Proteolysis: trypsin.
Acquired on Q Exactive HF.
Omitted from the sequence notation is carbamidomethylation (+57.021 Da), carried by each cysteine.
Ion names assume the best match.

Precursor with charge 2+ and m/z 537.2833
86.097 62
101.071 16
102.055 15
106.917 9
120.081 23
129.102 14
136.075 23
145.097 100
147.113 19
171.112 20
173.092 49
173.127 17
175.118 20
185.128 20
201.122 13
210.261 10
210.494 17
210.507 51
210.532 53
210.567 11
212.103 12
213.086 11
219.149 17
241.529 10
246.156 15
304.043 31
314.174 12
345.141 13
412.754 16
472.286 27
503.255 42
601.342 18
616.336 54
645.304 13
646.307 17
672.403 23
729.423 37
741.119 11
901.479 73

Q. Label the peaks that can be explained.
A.
ion	m/z
y1+	175.12
y2+	246.16
y4+	503.26
y5+	616.34
y6+	729.42
y8+	901.48
b2+	173.09
b4+	345.14
b3-H2O+	212.10
a2+	145.10
imm. L/I	86.10
imm. Q	101.07
imm. E	102.06

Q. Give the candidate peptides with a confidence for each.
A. TAGDLIQEAR
Estimated confidence: 99%